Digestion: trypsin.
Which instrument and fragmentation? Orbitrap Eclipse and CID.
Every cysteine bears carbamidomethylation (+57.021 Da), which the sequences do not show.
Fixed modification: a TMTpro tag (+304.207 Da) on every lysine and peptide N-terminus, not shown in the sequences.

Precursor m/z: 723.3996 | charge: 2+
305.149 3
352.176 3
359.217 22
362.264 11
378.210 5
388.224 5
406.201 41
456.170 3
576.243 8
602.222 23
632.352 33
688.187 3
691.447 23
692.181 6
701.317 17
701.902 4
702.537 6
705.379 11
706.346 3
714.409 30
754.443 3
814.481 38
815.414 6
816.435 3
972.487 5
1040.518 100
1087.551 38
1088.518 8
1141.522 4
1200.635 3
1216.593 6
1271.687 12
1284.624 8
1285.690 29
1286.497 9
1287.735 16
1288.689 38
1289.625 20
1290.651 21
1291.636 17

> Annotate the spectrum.
632.352 (b3+ +TPE), 816.435 (b5+ +PS), 1087.551 (b8+ +GVD), 1200.635 (b9+ +L)

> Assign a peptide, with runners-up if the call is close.
TPEPSGVDLAR
Reliability: 0.99

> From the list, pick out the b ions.
b3, b5, b8 and b9.

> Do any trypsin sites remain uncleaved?
No, none.

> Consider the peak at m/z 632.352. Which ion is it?
The m/z 632.352 peak is b3+, meaning the first 3 residues (TPE), charge 1+.

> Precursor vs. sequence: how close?
Theoretical m/z = 723.3996, thus error = 0.0 ppm.